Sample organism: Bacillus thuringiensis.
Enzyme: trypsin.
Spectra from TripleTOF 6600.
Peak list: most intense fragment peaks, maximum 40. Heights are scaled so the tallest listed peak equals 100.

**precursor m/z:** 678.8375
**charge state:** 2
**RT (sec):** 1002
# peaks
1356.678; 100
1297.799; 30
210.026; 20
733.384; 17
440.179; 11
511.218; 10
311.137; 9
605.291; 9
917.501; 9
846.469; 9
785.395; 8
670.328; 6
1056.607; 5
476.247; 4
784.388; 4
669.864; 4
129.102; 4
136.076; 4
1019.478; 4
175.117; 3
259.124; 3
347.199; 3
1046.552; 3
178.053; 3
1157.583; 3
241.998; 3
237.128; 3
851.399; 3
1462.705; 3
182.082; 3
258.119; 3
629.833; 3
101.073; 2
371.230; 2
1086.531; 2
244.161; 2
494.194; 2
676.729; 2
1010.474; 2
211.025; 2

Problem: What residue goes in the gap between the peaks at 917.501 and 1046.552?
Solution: The two peaks differ by 129.051; this matches glutamate (E), residue mass 129.043.

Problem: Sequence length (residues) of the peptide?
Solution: Peptide length = 12 residues.

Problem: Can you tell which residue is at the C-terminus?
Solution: Arginine, i.e. R.

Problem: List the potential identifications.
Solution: [-17.0265]-QAQEAIKEEATR (0.99)

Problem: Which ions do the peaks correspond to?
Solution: 175.117 (y1) | 311.137 (b3) | 347.199 (y3) | 371.230 (internal-IKE) | 440.179 (b4) | 476.247 (y4) | 494.194 (b5-17) | 511.218 (b5) | 605.291 (y5) | 670.328 (prec-17(2+)) | 733.384 (y6) | 846.469 (y7) | 917.501 (y8) | 1010.474 (b9) | 1046.552 (y9) | 1157.583 (y10-17) | 1356.678 (prec)

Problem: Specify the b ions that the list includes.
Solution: b3, b4, b5 and b9.

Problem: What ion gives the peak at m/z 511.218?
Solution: m/z 511.218 is due to b5, that is, the first 5 residues (QAQEA), charge 1+.

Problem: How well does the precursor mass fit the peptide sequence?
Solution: The error is -5.6 ppm relative to the theoretical m/z of 678.8413.

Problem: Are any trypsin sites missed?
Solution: 1 (after K7).